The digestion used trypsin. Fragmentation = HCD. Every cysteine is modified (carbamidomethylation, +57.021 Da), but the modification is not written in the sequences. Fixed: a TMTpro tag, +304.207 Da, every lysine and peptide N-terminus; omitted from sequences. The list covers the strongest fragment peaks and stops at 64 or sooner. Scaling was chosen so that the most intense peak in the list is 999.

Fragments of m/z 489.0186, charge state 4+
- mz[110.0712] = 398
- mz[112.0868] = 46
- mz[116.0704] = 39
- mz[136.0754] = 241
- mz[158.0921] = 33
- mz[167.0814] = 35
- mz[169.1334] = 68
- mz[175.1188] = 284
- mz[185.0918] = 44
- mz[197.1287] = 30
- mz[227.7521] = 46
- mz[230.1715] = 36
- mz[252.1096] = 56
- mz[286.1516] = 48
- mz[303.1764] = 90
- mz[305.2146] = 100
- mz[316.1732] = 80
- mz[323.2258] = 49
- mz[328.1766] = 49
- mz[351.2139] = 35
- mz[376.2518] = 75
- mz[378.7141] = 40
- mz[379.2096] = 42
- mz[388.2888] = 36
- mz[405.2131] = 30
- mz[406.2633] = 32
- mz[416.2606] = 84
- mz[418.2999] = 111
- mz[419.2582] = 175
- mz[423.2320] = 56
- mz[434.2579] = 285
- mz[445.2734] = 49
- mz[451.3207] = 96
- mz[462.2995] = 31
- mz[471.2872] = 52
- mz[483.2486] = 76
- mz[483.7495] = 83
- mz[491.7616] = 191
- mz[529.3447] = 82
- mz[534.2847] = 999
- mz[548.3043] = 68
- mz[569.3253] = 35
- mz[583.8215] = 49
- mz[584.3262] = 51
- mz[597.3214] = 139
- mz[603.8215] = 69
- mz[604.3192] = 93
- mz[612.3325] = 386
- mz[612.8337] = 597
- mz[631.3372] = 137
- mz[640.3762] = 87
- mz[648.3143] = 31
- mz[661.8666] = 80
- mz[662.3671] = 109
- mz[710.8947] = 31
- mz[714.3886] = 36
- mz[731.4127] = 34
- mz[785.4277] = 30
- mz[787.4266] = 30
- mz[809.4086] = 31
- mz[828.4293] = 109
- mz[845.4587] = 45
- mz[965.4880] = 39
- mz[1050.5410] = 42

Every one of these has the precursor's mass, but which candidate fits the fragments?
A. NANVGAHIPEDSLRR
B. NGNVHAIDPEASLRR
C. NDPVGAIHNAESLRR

C, NDPVGAIHNAESLRR. Compare the matched b and y ions: 3 for A, 3 for B and 14 for C.

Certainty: 0.99
Annotated peaks: 110.0712 (immonium H) | 112.0868 (immonium R-NH3) | 158.0921 (y(1)-NH3) | 169.1334 (PV-CO internal) | 175.1188 (y(1)) | 197.1287 (PV internal) | 252.1096 (HN internal) | 305.2146 (tag ion) | 328.1766 (y(8)(3+)) | 379.2096 (GAIH internal) | 419.2582 (b(1)) | 423.2320 (y(7)(2+)) | 483.2486 (y(8)-NH3(2+)) | 483.7495 (y(8)-NH3(2+)+i) | 491.7616 (y(8)(2+)) | 534.2847 (b(2)) | 548.3043 (y(9)(2+)) | 583.8215 (y(10)(2+)) | 584.3262 (y(10)(2+)+i) | 603.8215 (y(11)-NH3(2+)) | 604.3192 (y(11)-NH3(2+)+i) | 612.3325 (y(11)(2+)) | 631.3372 (b(3)) | 661.8666 (y(12)(2+)) | 662.3671 (y(12)(2+)+i) | 714.3886 (y(6)-NH3) | 731.4127 (y(6)) | 787.4266 (b(5)) | 828.4293 (y(7)-NH3) | 845.4587 (y(7)) | 965.4880 (y(8)-NH3)